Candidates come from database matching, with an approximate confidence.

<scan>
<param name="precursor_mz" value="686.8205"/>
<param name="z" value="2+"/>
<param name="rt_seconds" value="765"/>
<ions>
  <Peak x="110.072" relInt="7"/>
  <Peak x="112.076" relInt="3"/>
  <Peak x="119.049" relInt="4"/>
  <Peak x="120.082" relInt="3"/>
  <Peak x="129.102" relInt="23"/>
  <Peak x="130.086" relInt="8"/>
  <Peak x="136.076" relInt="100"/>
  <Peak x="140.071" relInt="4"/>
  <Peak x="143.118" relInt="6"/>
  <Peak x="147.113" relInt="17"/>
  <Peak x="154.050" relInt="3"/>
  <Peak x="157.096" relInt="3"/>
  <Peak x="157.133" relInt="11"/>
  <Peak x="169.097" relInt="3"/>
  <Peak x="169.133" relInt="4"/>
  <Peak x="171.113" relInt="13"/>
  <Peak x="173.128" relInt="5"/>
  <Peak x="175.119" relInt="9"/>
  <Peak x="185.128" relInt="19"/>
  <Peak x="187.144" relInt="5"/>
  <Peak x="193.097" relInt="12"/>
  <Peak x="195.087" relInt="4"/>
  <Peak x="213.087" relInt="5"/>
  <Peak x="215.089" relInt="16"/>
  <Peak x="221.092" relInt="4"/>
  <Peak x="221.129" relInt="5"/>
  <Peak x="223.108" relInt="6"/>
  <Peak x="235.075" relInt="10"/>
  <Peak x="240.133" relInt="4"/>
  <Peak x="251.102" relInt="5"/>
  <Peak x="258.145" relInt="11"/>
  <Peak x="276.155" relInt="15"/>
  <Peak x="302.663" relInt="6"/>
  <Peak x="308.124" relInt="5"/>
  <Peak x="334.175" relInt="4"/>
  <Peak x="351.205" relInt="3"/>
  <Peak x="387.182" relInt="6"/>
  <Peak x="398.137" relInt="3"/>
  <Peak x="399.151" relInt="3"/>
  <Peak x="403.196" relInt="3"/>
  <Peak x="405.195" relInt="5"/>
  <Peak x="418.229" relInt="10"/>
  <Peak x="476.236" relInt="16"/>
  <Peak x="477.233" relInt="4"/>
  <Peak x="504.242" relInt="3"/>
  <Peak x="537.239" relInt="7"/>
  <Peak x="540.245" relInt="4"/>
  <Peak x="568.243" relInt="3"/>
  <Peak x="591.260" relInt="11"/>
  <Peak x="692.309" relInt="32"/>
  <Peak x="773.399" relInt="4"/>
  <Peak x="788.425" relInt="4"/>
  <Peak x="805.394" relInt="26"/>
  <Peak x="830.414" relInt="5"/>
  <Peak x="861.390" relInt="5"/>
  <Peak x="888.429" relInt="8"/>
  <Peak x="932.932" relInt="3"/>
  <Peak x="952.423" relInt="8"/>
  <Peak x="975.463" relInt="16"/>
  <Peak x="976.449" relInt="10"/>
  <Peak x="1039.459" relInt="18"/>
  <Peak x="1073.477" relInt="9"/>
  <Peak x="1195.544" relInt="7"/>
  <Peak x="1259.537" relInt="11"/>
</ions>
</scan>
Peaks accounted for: {"147.11": "y1", "276.16": "y2", "405.20": "y3", "476.24": "y4", "591.26": "y5", "692.31": "y6", "805.39": "y7", "403.20": "y7(2+)", "952.42": "y8", "1039.46": "y9", "1259.54": "y11", "171.11": "b2", "334.18": "b3", "568.24": "b5", "129.10": "y1-18", "130.09": "y1-17", "258.15": "y2-18", "387.18": "y3-18", "888.43": "y8-64", "975.46": "y9-64", "1195.54": "y11-64", "504.24": "b5-64", "143.12": "a2", "540.25": "a5", "193.10": "int GY-28", "221.09": "int GY", "223.11": "int YS-28", "235.08": "int SM(ox)", "251.10": "int YS", "308.12": "int GYS", "398.14": "int YSM(ox)", "136.08": "imm. Y"}
Candidates, best first: {"IGYSM(ox)ITDAEEK": 0.99}
Chemical formula: C58H93N13O23S
Monoisotopic mass: 1371.6228 Da
Matched intensity: 69%
Source protein: Cysteine synthase (LOC100839817, I1HC84)
Protein positions: 118-129
Observed mass: 1371.626 Da
Residues the ladder does not order: none

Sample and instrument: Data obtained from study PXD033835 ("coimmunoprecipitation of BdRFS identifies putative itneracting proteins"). Taxon: Brachypodium distachyon. Proteolysis was carried out with trypsin. Recorded with HCD fragmentation (instrument: Q Exactive HF).